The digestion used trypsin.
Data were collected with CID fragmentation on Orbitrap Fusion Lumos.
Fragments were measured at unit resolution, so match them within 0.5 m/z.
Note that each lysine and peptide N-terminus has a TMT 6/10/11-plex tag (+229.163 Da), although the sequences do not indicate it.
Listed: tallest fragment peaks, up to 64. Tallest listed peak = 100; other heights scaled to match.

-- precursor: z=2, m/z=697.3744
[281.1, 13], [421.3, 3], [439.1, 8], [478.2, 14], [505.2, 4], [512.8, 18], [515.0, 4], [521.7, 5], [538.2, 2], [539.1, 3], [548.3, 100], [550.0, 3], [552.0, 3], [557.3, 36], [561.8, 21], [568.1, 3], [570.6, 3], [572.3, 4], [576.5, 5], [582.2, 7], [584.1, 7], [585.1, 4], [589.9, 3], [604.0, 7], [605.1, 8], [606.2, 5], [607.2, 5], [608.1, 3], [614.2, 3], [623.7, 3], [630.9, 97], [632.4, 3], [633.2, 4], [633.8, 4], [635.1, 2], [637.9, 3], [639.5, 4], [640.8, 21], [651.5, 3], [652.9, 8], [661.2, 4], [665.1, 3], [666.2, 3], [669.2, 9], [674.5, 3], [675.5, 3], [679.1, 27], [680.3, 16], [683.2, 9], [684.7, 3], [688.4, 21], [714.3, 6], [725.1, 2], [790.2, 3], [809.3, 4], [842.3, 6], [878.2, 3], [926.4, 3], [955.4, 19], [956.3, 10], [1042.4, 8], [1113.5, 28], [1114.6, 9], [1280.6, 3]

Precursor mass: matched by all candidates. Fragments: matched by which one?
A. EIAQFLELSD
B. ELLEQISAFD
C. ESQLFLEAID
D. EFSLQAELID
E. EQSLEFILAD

B

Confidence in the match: secure
Fragment matches:
m/z 281.1: y2
m/z 439.1: y4
m/z 809.3: y7
m/z 714.3: b4
m/z 842.3: b5
m/z 955.4: b6
m/z 1042.4: b7
m/z 1113.5: b8
m/z 557.3: a3
m/z 688.4: prec-H2O++
m/z 956.3: b6 isotope
m/z 1114.6: b8 isotope